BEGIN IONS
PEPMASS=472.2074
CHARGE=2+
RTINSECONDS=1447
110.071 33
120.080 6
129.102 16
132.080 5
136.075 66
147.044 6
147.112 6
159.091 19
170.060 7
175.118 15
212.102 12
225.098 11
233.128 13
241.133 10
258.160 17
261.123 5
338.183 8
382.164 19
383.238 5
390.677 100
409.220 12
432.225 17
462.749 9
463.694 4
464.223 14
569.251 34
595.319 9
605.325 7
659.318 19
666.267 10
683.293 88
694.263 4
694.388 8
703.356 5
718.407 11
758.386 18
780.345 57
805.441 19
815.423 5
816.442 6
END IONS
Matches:
1. YPNC(cam)AYR, probability 99%
Chemical formula: C41H58N12O12S; Theoretical neutral mass: 942.4018 Da; Error: -1.6 ppm; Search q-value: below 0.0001; Protein: Ribonuclease pancreatic (RNASE1, P07998); Location: 120-126; Organism: Homo sapiens; Precursor neutral mass: 942.400 Da
Peak assignments: immonium Y (136.08), y1 (175.12), internal-PN (212.10), a2 (233.13), b2 (261.12), y2 (338.18), y6-NH3^2+ (382.16), y6^2+ (390.68), y3 (409.22), parent-NH3^2+ (463.69), y4 (569.25), y5-NH3 (666.27), y5 (683.29), y6 (780.35)

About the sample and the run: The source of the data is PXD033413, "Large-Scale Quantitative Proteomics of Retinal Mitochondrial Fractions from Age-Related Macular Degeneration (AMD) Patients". The material is from Homo sapiens. Sample details: material: retinal pigment epithelium, organelle-enriched fraction; clinical group: early AMD (Minnesota Grading System stage 2). enzyme=trypsin. Tandem mass spectra were obtained on Orbitrap Fusion Lumos.